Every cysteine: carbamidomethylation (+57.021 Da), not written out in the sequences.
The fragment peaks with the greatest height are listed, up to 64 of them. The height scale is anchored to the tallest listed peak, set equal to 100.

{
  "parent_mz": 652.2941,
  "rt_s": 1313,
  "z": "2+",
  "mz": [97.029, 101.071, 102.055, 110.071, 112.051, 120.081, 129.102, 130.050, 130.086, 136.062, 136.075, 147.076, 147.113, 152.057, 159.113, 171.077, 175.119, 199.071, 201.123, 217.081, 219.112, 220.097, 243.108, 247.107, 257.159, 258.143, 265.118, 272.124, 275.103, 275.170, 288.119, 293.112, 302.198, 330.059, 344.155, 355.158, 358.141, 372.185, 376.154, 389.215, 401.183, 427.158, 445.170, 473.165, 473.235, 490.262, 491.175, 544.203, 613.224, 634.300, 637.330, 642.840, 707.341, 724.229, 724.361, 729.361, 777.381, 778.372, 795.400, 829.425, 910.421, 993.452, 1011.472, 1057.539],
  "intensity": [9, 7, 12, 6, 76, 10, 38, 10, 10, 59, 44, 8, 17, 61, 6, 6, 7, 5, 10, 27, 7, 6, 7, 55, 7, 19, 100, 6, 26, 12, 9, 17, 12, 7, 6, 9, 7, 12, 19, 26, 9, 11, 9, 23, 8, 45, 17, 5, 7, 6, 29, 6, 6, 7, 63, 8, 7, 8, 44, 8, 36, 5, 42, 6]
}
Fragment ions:
ion	m/z
a2	265.118
y6	724.361
y4	490.262
imm Y	136.075
y7	795.400
y9	1011.472
y1-H2O	129.102
y8	910.421
y5	637.330
internal TD	217.081
b2-H2O	275.103
y3	389.215
y2-NH3	258.143
b3-H2O	376.154
b2	293.112
b4-H2O	491.175
y1	147.113
y2	275.170
y3-NH3	372.185
a1	102.055
y1-NH3	130.086
imm F	120.081
internal TDA	288.119
y4-NH3	473.235
y7-NH3	778.372
internal NQ	243.108
imm Q	101.071
y2-H2O	257.159
y7-H2O	777.381
internal TNQ	344.155
y6-NH3	707.341
internal TD-H2O	199.071
y9-H2O	993.452
Match: EYTDASFTNQK [near certain, 99%]
PTMs: none; Calculated monoisotopic mass: 1302.5728 Da; Error: +0.6 ppm; Explained intensity: 61%; Cleavages seen: 9 of 10; Order not shown by the fragments: E1-Y2

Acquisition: Taxon: Ursus arctos arctos. Sample conditions: material: blood plasma (EDTA); extract: 50K MWCO filter permeate. The proteins underwent trypsin digestion. Instrument: Q Exactive HF (fragmentation by HCD).